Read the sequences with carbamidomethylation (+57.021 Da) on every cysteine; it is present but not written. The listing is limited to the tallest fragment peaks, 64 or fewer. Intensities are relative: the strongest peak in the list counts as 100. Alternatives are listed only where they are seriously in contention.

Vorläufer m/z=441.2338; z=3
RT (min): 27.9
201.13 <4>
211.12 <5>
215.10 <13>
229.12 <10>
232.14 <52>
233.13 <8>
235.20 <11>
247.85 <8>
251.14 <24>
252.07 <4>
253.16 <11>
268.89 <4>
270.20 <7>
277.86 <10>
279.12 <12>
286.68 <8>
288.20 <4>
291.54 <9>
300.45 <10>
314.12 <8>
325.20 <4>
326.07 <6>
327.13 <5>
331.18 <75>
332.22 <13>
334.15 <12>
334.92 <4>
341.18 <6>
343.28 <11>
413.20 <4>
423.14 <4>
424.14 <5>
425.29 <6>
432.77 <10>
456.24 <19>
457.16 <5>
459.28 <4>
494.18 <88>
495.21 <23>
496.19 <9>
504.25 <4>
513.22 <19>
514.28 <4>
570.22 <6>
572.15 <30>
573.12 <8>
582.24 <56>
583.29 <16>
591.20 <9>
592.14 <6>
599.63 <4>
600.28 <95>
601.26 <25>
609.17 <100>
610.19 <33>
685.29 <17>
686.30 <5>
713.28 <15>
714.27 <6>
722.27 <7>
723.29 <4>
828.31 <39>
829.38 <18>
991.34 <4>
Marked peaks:
| m/z | ion |
|---|---|
| 215.10 | y2-17 |
| 229.12 | b4^2 |
| 232.14 | y2 |
| 253.16 | b2-17 |
| 270.20 | b2 |
| 300.45 | b6^2 |
| 314.12 | y3-17 |
| 331.18 | y3 |
| 341.18 | b3 |
| 456.24 | b4 |
| 457.16 | b4+i |
| 494.18 | y4 |
| 513.22 | b5 |
| 514.28 | b5+i |
| 582.24 | b6-18 |
| 583.29 | b6-18+i |
| 591.20 | y5-18 |
| 600.28 | b6 |
| 601.26 | b6+i |
| 609.17 | y5 |
| 610.19 | y5+i |
| 713.28 | b7 |
| 714.27 | b7+i |
| 722.27 | y6 |
| 723.29 | y6+i |
| 828.31 | b8 |
| 829.38 | b8+i |
| 991.34 | b9 |
Matches:
1) LRADGSLDYVGR | 99%
Modified residues: none | Mass error: +0.7 ppm | From protein: Dimodular nonribosomal peptide synthase (dhbF, P45745) | Taxon: Bacillus subtilis | Neutral mass: 1320.680 Da

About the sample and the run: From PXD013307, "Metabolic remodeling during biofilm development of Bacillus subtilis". The sample analysed here came from Bacillus subtilis subsp. subtilis NCIB 3610 = ATCC 6051 = DSM 10. Experimental condition: strain: NCIB 3610; material: pellicle biofilm cells; time: 32 h. Protein cleavage by trypsin. Fragmentation was done with HCD. Low-resolution MS/MS; allow 0.5 m/z on fragment masses.